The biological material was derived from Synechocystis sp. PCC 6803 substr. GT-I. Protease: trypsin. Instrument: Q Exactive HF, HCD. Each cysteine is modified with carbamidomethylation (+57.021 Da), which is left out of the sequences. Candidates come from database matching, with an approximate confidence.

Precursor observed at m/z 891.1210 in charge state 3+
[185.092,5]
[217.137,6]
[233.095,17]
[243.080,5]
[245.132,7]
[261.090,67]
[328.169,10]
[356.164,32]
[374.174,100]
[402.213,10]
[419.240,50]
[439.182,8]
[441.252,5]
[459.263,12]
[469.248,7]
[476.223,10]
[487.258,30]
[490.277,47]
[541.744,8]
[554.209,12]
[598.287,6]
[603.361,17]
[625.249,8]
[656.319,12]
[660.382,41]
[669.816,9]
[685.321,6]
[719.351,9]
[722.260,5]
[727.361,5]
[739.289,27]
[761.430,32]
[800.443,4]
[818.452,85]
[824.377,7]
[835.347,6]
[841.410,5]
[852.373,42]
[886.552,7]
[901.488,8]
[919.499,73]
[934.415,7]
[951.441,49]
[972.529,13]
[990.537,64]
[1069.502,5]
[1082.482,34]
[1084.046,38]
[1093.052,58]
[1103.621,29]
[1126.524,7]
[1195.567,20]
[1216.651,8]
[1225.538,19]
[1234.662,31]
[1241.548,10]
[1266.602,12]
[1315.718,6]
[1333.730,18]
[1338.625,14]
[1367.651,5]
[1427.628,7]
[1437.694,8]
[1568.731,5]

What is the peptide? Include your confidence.
1) EMLLPPDEDANIVMLATGTGIAPFR	99%

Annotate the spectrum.
ML-CO internal (217.137); a2 (233.095); b2-H2O (243.080); ML internal (245.132); b2 (261.090); b3-H2O (356.164); b3 (374.174); y3-NH3 (402.213); y3 (419.240); PPDE internal (439.182); a4 (459.263); b4-H2O (469.248); b4 (487.258); y4 (490.277); PPDED internal (554.209); y5 (603.361); PPDEDA internal (625.249); y6 (660.382); y7 (761.430); y8-H2O (800.443); y8 (818.452); y9-H2O (901.488); y9 (919.499); y10-H2O (972.529); y10 (990.537); y21-H2O(2+) (1084.046); y21(2+) (1093.052); y11 (1103.621); y12-H2O (1216.651); b11 (1225.538); y12 (1234.662); y13-H2O (1315.718); y13 (1333.730); b12 (1338.625); b13 (1437.694); b14 (1568.731)

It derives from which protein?
Ferredoxin--NADP reductase (petH, Q55318), residues 253 to 277.